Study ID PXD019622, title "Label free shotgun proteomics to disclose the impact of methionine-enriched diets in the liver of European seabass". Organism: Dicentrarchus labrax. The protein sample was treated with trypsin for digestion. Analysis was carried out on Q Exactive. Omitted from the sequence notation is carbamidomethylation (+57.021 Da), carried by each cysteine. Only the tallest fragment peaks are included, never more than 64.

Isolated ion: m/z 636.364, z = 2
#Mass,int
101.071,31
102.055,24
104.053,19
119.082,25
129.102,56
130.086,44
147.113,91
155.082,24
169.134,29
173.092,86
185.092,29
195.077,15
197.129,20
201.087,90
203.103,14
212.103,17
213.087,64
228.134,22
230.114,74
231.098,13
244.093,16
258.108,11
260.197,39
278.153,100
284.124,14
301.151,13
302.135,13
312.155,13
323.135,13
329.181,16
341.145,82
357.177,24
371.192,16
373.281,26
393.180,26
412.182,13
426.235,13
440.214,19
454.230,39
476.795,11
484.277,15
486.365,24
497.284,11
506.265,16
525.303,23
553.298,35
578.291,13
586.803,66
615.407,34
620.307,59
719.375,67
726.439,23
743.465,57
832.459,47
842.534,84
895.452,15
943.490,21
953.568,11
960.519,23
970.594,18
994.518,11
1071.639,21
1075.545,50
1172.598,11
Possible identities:
1. AETQVQELLLK (confidence 99%)
PTMs: none; Calculated monoisotopic mass: 1270.7133 Da; Share of listed intensity explained: 43%; Cleavages seen: 9 of 10; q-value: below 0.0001; From protein: Myosin-9 (LOC127357124, A0A8C4IEE6); Organism: Dicentrarchus labrax
Fragment matches: 101.071 [Imm-Q], 102.055 [Imm-E], 129.102 [y1-H2O], 130.086 [y1-NH3], 147.113 [y1], 173.092 [a2], 201.087 [b2], 260.197 [y2], 284.124 [b3-H2O], 302.135 [b3], 329.181 [int. TQV], 357.177 [int. VQE], 371.192 [int. QEL], 373.281 [y3], 412.182 [b4-H2O], 476.795 [y8-H2O 2+], 484.277 [int. QELL], 486.365 [y4], 615.407 [y5], 726.439 [y6-NH3], 743.465 [y6], 842.534 [y7], 953.568 [y8-NH3], 970.594 [y8], 994.518 [b9-H2O], 1071.639 [y9]
Likely co-fragmented peptide: VPDQLVNLDMK (2+), giving 197.129 [b2], 278.153 [y2], 312.155 [b3], 393.180 [y3], 440.214 [b4], 506.265 [y4], 553.298 [b5], 620.307 [y5], 719.375 [y6], 832.459 [y7], 960.519 [y8], 1075.545 [y9], 1172.598 [y10]